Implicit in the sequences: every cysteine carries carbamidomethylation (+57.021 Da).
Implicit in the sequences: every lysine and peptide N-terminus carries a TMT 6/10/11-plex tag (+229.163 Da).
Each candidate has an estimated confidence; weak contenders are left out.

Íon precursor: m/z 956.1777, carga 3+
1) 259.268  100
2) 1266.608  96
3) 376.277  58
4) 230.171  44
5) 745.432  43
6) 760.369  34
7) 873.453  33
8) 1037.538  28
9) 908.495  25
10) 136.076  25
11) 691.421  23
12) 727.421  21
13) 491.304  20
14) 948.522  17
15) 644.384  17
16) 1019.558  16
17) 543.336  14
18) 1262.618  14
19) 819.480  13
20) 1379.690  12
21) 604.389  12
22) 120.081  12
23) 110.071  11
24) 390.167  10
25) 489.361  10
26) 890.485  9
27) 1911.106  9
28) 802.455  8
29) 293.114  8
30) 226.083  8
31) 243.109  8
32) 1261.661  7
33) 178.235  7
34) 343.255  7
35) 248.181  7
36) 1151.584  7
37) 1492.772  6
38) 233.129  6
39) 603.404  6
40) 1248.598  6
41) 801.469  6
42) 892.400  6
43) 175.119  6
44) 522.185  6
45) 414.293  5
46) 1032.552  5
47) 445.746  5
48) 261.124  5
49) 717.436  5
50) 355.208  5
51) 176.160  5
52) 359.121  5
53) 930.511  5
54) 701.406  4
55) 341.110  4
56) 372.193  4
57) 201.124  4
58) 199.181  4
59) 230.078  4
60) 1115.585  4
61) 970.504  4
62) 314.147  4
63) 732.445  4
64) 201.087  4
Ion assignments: imm Y 136.08, internal AE 201.09, internal SL 201.12, internal ND 230.08, tag ion 230.17, internal NQ 243.11, internal YE 293.11, internal NQA 314.15, internal END-18 341.11, b(1) 343.26, internal END 359.12, y(1) 376.28, b(2) 414.29, y(2) 491.30, internal YEND 522.19, b(3) 543.34, y(3) 604.39, b(4) 644.38, y(4) 691.42, a(5) 717.44, b(5)-18 727.42, b(5) 745.43, y(5)-18 801.47, y(5)-17 802.46, y(5) 819.48, b(6)-18 890.49, b(6) 908.50, y(6)-18 930.51, y(6) 948.52, y(7) 1019.56, b(7) 1037.54, b(8) 1151.58, b(9)-18 1248.60, y(9) 1261.66, b(9) 1266.61, b(10) 1379.69, b(11) 1492.77
Leading candidate: IAETTYENDILINQAEQSLDK
Confidence: 0.99
Other contenders: none
Elemental formula: C119[13C]8H206N28[15N]2O44; Calculated monoisotopic mass: 2865.5013 Da; Intensity explained: 65%; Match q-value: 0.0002; Source protein: Uncharacterized protein YvbH (yvbH, O32245); Species: Bacillus subtilis; Stretches of unproven order: N13-Q14

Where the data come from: The sample is from Bacillus subtilis PY79. Proteins were proteolysed with trypsin. The experiment used Orbitrap Fusion as its mass spectrometer.